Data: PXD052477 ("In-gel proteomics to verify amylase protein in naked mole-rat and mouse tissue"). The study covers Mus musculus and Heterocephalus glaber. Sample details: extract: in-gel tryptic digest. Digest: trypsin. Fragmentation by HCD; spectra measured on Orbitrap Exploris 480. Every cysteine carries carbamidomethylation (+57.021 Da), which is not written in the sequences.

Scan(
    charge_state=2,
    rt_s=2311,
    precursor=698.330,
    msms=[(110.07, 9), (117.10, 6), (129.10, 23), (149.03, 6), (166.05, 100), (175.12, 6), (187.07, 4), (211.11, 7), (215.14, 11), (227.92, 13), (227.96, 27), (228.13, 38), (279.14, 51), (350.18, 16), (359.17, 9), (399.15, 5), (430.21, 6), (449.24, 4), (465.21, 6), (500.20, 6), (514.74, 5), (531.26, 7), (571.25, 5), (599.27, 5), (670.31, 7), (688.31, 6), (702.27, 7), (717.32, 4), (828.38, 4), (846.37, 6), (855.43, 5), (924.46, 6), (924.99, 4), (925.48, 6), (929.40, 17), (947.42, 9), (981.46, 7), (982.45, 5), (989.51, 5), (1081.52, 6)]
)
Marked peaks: 166.05 [y1]; 279.14 [y2]; 350.18 [y3]; 449.24 [y4]; 228.13 [b2]; 359.17 [b3]; 430.21 [b4]; 531.26 [b5]; 717.32 [b7]; 846.37 [b8]; 947.42 [b9]; 215.14 [y2-CH4SO]; 211.11 [b2-NH3]; 929.40 [b9-H2O]; 187.07 [internal-AD]
Proposed sequence: VQMATADETVALM(+15.99) (prob. 99%)
Monoisotopic mass: 1394.6422 Da
Backbone bonds with an ion: 10 of 12
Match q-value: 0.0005
Precursor neutral mass: 1394.645 Da
Peptide ends: one end was not made by the enzyme